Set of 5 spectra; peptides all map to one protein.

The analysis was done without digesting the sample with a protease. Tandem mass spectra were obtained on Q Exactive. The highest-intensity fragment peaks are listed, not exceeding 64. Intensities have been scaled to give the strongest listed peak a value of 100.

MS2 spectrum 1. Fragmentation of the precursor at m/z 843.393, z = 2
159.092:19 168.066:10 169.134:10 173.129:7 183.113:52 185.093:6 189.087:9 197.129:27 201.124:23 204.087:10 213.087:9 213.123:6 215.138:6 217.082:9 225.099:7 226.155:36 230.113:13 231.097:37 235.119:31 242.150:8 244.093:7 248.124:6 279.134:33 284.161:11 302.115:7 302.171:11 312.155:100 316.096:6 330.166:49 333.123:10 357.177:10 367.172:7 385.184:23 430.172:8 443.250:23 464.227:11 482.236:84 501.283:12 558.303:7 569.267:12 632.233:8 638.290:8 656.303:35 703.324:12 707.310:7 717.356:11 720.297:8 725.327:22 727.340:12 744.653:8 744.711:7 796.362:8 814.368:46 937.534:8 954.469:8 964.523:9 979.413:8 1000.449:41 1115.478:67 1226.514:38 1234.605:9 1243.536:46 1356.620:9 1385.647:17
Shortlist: {"VTEIQDWSASSPHSAA": "very strong"}
Explained peaks: 159.092 is immonium W; 173.129 is a2; 183.113 is b2-H2O; 185.093 is internal SP; 201.124 is b2; 213.087 is internal TE-H2O; 225.099 is internal HS; 230.113 is y3-H2O; 231.097 is internal TE; 235.119 is internal PH; 242.150 is internal IQ; 244.093 is internal QD; 248.124 is y3; 302.115 is internal DW; 302.171 is a3; 312.155 is b3-H2O; 330.166 is b3; 357.177 is internal IQD; 367.172 is y4-H2O; 385.184 is y4; 430.172 is internal QDW; 443.250 is b4; 464.227 is y5-H2O; 482.236 is y5; 569.267 is y6; 638.290 is y7-H2O; 656.303 is y7; 727.340 is y8; 796.362 is y9-H2O; 814.368 is y9; 1000.449 is y10; 1115.478 is y11; 1226.514 is y12-NH3; 1243.536 is y12; 1356.620 is y13

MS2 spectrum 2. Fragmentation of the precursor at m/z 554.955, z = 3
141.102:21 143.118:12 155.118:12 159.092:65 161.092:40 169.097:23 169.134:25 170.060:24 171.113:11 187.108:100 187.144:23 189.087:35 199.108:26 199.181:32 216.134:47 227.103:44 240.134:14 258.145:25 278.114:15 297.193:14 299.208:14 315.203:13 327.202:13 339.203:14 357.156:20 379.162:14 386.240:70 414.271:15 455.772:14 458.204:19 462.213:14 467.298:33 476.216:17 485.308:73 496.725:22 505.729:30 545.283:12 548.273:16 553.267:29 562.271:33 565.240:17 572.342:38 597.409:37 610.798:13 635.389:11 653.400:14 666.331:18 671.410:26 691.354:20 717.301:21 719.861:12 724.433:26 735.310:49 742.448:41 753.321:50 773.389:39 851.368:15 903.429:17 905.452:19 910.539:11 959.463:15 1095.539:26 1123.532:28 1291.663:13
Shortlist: {"TSWTYNPAAVSKVAPA": "very strong"}
Explained peaks: 143.118 is internal AV-CO; 159.092 is immonium W; 161.092 is a2; 169.097 is y2-H2O; 171.113 is internal AV; 187.108 is y2; 189.087 is b2; 216.134 is internal SK; 240.134 is y3-H2O; 258.145 is y3; 278.114 is internal YN; 297.193 is internal VSK-H2O; 299.208 is internal KVA; 315.203 is internal VSK; 327.202 is y7-H2O^2+; 339.203 is y4-H2O; 357.156 is b3-H2O; 379.162 is internal TYN; 386.240 is internal AVSK; 414.271 is internal VSKV; 455.772 is y10^2+; 458.204 is b4-H2O; 476.216 is b4; 485.308 is y5; 565.240 is internal WTYN; 572.342 is y6; 653.400 is y7-H2O; 671.410 is y7; 724.433 is y8-H2O; 735.310 is b6-H2O; 742.448 is y8; 753.321 is b6; 910.539 is y10

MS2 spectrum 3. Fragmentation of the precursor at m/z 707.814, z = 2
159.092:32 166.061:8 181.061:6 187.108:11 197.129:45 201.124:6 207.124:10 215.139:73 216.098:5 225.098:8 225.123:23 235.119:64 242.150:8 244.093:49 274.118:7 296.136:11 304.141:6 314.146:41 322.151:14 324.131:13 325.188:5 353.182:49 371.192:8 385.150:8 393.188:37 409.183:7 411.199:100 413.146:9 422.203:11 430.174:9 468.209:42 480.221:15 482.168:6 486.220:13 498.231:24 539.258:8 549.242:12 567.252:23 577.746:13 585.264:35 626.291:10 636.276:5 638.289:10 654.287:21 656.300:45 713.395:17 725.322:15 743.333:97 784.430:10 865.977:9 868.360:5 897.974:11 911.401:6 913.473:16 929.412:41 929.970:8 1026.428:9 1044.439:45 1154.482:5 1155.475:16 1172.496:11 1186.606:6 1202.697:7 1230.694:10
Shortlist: {"EIQDWSASSPHSA": "very strong"}
Explained peaks: 159.092 is immonium W; 207.124 is internal PH-CO; 215.139 is a2; 216.098 is internal QD-CO; 225.098 is internal HS; 225.123 is b2-H2O; 235.119 is internal PH; 242.150 is internal IQ; 244.093 is internal QD; 274.118 is internal WS; 296.136 is y3-H2O; 304.141 is internal SPH-H2O; 314.146 is y3; 322.151 is internal SPH; 353.182 is b3-H2O; 371.192 is b3; 393.188 is y4-H2O; 409.183 is internal SSPH; 411.199 is y4; 430.174 is internal QDW; 468.209 is b4-H2O; 480.221 is y5-H2O; 486.220 is b4; 498.231 is y5; 567.252 is y6-H2O; 577.746 is y11-H2O^2+; 585.264 is y6; 638.289 is y7-H2O; 654.287 is b5-H2O; 656.300 is y7; 725.322 is y8-H2O; 743.333 is y8; 911.401 is y9-H2O; 929.412 is y9; 1026.428 is y10-H2O; 1044.439 is y10; 1154.482 is y11-H2O; 1155.475 is y11-NH3; 1172.496 is y11

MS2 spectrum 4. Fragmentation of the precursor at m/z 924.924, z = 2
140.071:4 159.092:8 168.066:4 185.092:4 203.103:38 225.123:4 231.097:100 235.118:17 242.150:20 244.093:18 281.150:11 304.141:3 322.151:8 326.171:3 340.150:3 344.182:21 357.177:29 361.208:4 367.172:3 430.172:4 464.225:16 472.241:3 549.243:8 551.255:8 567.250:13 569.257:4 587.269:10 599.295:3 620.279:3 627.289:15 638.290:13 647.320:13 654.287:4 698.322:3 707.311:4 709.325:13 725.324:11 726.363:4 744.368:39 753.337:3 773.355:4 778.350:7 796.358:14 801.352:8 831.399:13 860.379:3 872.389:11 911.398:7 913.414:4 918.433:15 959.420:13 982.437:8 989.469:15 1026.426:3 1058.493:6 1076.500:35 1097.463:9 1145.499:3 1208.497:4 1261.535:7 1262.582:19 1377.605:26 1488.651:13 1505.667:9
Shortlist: {"TEIQDWSASSPHSAAYV": "very strong"}
Explained peaks: 159.092 is immonium W; 185.092 is internal SP; 203.103 is a2; 231.097 is b2; 235.118 is internal PH; 242.150 is internal IQ; 244.093 is internal QD; 281.150 is y2; 304.141 is internal SPH-H2O; 322.151 is internal SPH; 326.171 is b3-H2O; 344.182 is b3; 357.177 is internal IQD; 367.172 is internal HSAA; 430.172 is internal QDW; 464.225 is internal PHSAA; 472.241 is b4; 569.257 is b5-H2O; 587.269 is b5; 627.289 is internal PHSAAY; 647.320 is y6; 726.363 is y7-H2O; 744.368 is y7; 753.337 is y14^2+; 831.399 is y8; 860.379 is b7; 913.414 is b8-H2O; 918.433 is y9; 989.469 is y10; 1058.493 is y11-H2O; 1076.500 is y11; 1262.582 is y12; 1377.605 is y13; 1488.651 is y14-NH3; 1505.667 is y14

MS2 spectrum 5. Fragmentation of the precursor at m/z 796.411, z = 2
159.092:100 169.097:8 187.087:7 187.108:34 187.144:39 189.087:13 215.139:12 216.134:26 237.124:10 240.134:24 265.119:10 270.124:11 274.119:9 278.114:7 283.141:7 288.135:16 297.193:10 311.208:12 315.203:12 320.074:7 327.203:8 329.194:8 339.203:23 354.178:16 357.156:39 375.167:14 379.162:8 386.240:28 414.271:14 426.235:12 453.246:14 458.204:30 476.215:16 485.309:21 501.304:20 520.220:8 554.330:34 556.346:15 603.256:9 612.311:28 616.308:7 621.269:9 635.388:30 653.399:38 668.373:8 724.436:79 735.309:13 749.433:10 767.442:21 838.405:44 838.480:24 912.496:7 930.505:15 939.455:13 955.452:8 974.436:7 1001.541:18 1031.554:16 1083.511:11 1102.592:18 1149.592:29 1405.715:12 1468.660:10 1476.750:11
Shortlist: {"TSWTYNPAAVSKVAP": "very strong"}
Explained peaks: 159.092 is immonium W; 169.097 is y2-H2O; 187.108 is y2; 189.087 is b2; 240.134 is internal PAA; 283.141 is internal NPA; 297.193 is internal VSK-H2O; 315.203 is internal VSK; 327.203 is y7-H2O^2+; 339.203 is internal PAAV; 354.178 is internal NPAA; 357.156 is b3-H2O; 375.167 is b3; 379.162 is internal TYN; 386.240 is internal AVSK; 414.271 is y4; 426.235 is internal PAAVS; 458.204 is b4-H2O; 476.215 is b4; 501.304 is y5; 554.330 is internal PAAVSK; 621.269 is b5-H2O; 653.399 is y7-H2O; 724.436 is y8-H2O; 735.309 is b6-H2O; 974.436 is b9-H2O; 1405.715 is b13; 1476.750 is b14

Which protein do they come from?
E3 ubiquitin-protein ligase MIB1 (Mib1, Q80SY4, Mus musculus).

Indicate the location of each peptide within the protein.
VTEIQDWSASSPHSAA (178-193), TEIQDWSASSPHSAAYV (179-195), EIQDWSASSPHSA (180-192), TSWTYNPAAVSKVAP (388-402), TSWTYNPAAVSKVAPA (388-403).

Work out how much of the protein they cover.
Covered residues: 34/1006 (3%).